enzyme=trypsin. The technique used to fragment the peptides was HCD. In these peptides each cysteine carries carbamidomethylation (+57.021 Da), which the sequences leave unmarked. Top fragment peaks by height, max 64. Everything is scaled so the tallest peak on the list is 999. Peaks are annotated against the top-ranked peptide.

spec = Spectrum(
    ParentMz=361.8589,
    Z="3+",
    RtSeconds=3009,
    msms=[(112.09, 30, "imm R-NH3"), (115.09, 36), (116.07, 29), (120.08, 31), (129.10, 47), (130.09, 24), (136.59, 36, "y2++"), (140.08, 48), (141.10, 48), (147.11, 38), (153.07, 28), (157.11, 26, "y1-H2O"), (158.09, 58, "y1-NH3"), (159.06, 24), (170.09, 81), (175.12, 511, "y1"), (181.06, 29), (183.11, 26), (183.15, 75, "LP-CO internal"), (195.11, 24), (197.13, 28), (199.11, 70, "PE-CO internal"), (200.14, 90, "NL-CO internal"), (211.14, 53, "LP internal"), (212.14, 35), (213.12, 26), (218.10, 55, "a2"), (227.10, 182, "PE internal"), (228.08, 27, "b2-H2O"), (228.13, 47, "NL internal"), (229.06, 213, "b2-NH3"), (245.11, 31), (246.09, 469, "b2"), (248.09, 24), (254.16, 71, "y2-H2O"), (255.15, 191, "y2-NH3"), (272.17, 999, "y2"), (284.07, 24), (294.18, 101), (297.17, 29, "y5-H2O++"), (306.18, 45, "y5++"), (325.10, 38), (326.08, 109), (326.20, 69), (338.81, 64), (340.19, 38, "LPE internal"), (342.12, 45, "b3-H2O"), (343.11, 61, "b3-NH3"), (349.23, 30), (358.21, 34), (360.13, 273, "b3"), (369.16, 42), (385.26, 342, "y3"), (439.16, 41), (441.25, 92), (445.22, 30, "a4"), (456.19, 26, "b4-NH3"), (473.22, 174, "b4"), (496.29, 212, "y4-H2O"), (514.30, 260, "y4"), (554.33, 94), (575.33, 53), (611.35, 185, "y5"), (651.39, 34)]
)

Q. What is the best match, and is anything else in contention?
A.
* NMNLPEIPR [99%]

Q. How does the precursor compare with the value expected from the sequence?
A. The m/z should be 361.8587 in theory, so the error is +0.6 ppm.

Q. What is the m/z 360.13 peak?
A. Assignment for m/z 360.13: b3, i.e. the first 3 residues (NMN), charge 1+.

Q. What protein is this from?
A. AP-3 complex subunit sigma-1 (AP3S1, Q92572), residues 167 to 175.

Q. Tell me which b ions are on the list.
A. b2, b3 and b4.